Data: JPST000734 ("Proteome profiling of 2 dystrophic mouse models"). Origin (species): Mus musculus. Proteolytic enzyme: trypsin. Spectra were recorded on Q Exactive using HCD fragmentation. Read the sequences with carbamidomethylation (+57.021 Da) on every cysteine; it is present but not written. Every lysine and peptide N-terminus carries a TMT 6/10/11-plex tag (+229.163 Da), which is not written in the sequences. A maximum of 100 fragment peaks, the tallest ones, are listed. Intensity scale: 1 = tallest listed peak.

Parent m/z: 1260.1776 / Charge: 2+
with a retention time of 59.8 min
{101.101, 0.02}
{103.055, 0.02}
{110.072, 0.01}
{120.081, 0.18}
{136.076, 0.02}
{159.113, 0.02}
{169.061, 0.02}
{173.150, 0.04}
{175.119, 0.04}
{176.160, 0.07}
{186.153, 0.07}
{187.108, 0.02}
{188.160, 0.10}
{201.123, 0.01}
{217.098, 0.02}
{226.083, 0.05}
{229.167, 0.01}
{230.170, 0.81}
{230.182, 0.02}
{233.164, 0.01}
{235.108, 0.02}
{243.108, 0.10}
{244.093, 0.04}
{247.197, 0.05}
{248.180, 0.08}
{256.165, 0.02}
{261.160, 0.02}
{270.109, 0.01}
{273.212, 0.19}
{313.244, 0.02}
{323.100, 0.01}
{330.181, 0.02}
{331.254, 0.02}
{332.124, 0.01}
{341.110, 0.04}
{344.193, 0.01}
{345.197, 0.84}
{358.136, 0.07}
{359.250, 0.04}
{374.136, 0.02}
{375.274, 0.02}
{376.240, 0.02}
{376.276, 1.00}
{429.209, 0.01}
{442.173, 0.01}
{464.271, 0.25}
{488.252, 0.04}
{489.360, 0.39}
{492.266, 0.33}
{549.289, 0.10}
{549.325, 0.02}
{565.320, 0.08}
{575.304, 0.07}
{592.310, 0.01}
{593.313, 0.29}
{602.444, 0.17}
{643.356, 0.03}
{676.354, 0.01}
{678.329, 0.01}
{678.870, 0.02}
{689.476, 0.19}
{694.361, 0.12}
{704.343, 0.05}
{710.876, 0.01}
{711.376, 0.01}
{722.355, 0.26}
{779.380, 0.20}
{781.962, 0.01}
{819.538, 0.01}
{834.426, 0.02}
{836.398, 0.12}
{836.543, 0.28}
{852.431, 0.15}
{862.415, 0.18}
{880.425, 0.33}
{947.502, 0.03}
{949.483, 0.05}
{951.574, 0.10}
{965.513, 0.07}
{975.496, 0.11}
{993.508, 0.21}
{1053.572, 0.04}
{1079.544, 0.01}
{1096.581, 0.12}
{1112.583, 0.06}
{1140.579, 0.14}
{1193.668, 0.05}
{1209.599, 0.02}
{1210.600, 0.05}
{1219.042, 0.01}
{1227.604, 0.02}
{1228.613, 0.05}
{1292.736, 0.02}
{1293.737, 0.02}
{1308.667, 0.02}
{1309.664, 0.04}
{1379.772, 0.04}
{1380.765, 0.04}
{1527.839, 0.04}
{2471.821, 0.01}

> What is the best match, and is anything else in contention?
- DFTEGTLFSVNQDFSLIK (almost certain)

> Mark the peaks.
y1 = 376.28, y2 = 489.36, y3 = 602.44, y4 = 689.48, y5 = 836.54, y6 = 951.57, y8 = 1193.67, y9 = 1292.74, y10 = 1379.77, b1 = 345.20, b2 = 492.27, b3 = 593.31, b4 = 722.36, b5 = 779.38, b6 = 880.43, b7 = 993.51, b8 = 1140.58, b9 = 1227.60, y1-NH3 = 359.25, b3-H2O = 575.30, b4-H2O = 704.34, b6-H2O = 862.42, b7-H2O = 975.50, b9-H2O = 1209.60, b10-H2O = 1308.67, a2 = 464.27, a3 = 565.32, a4 = 694.36, a6 = 852.43, a7 = 965.51, a8 = 1112.58, int SV-CO = 159.11, int SV = 187.11, int SL = 201.12, int FS-H2O = 217.10, int LF-CO = 233.16, int FS = 235.11, int NQ = 243.11, int QD = 244.09, int LF = 261.16, int NQD = 358.14, int SVNQ = 429.21, imm(F) = 120.08, cleaved tag = 230.17, y9 isotope = 1293.74, y10 isotope = 1380.77

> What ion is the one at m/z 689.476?
What appears at m/z 689.476 is y4, namely the last 4 residues (SLIK), charge 1+.

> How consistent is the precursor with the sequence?
The error is +1.8 ppm, given a calculated m/z of 1260.1753.